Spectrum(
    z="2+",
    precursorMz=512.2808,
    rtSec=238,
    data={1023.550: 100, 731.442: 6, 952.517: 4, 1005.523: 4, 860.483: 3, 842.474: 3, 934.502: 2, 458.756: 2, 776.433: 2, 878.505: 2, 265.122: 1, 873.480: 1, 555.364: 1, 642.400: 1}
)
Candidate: YENKKIASA (99%)
Modifications: none
Formula: C45H74N12O15
Cleavages seen: 4 of 8
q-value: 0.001
From protein: Protein IMPACT (IMPACT, Q9P2X3)
Position in protein: 207-215
Organism: Homo sapiens
Observed mass: 1022.547 Da
Order taken from the database: N3-I6, A7-S8
Peak labels: a2 (265.12), b8-18(2+) (458.76), y7 (731.44), b6 (776.43), y8-18 (842.47), y8 (860.48), b8 (934.50), precursor (1023.55)

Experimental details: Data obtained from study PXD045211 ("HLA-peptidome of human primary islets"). The sample originates from Homo sapiens. Conditions of this sample: material: pancreatic islets; clinical group: non-diabetic donor; treatment: none (untreated); extract: HLA class I-bound peptides (W6/32 immunoprecipitation). Protease: none. Which instrument? timsTOF SCP.